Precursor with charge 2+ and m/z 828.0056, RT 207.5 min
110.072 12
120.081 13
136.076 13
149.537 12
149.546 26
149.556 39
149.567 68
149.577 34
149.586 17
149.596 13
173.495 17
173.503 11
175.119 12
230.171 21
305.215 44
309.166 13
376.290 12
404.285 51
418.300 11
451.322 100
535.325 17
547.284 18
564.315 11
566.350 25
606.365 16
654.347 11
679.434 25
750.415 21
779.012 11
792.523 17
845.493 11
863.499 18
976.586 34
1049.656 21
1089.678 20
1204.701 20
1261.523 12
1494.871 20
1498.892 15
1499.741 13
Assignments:
451.322  y1
566.350  y2
679.434  y3
792.523  y4
1049.656  y7
404.285  b1
535.325  b2
606.365  b3
750.415  b5
863.499  b6
976.586  b7
1089.678  b8
1204.701  b9
845.493  b6-H2O
376.290  a1
305.215  tag ion
Sequences that fit:
- (tmtpro)-VMAGSLLLDK(tmtpro) 99%
Theoretical neutral mass: 1653.9985 Da
Error: -1.1 ppm

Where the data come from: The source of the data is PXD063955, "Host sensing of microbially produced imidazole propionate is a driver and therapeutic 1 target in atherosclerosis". In terms of species, the sample is from Mus musculus. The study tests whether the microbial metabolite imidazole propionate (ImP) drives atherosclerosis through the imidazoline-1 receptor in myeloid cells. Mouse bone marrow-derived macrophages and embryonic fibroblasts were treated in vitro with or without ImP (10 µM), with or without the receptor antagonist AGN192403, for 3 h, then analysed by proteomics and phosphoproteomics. The peptides result from digestion with trypsin. Spectra from Orbitrap Fusion, fragmentation method HCD.